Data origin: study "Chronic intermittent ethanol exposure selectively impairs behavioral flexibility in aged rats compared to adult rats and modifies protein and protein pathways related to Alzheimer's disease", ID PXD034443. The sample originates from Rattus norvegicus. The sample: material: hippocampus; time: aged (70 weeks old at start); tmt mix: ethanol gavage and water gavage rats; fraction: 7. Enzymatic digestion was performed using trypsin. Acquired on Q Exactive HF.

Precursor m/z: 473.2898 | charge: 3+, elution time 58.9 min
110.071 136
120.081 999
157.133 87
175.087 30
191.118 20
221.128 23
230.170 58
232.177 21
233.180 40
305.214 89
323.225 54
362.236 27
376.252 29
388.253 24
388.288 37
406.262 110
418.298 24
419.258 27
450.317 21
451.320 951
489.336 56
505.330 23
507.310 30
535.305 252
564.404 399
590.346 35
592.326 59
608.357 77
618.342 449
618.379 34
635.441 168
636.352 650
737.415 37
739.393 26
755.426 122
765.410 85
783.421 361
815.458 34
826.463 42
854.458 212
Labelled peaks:
451.320	y1
564.404	y2
635.441	y3
406.262	b1
535.305	b2
636.352	b3
783.421	b4
854.458	b5
618.342	b3-H2O
765.410	b4-H2O
507.310	a2
608.357	a3
755.426	a4
826.463	a5
120.081	imm F
305.214	intact tag
Best hit: [+304.2071]-TETFAIK[+304.2071] - 99%
Precursor error: +0.1 ppm
Share of listed intensity explained: 84%
Cleavages seen: 6 of 6
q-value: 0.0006
Residues the ladder does not order: none